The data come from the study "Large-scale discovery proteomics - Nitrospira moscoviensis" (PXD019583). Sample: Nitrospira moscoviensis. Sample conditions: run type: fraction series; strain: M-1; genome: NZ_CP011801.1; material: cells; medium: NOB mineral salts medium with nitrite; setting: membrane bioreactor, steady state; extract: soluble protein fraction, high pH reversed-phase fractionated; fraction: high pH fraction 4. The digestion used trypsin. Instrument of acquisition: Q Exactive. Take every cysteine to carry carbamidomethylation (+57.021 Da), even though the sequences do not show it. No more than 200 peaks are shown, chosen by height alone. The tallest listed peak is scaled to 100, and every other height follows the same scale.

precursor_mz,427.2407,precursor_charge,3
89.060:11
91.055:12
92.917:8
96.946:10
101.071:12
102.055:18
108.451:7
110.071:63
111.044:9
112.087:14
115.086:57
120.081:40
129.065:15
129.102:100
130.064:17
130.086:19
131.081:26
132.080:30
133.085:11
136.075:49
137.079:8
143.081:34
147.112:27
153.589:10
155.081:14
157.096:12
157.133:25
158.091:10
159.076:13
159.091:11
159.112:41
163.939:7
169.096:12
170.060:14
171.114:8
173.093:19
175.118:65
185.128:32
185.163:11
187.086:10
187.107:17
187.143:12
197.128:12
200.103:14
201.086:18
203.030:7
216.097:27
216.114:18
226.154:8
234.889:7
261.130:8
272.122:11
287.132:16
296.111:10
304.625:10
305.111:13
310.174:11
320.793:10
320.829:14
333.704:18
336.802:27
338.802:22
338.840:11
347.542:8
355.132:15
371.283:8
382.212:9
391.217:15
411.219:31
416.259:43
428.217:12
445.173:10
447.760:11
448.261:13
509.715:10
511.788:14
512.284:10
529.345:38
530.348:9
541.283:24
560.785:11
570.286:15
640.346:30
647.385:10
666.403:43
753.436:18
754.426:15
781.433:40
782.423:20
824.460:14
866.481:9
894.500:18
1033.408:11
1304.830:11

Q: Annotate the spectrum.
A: y1 +R at 175.118, y4 +AVA at 416.259, y5 +I at 529.345, y6 +H at 666.403, y6 2+ at 333.704, y7 +D at 781.433, y7 2+ at 391.217, y8 2+ +I at 447.760, y10 2+ +GA at 511.788, b2 +VS at 187.107, y1-NH3 at 158.091, y7-H2O 2+ at 382.212, b2-H2O at 169.096, a2 at 159.112, int(AGA) at 200.103, int(SAG) at 216.097, int(SAGA) at 287.132, imm(H) at 110.071, imm(R-NH3) at 112.087, y8 2+ iso1 at 448.261, y5 iso1 at 530.348

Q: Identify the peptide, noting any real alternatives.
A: VSAGAIDHIAVAR (confidence 99%)
Probable co-eluting peptide: AAEALALVQTHR/3 at m/z 427.24, with b2 at 143.081, b3 at 272.122, y4 at 541.283, y5 at 640.346, y6 at 753.436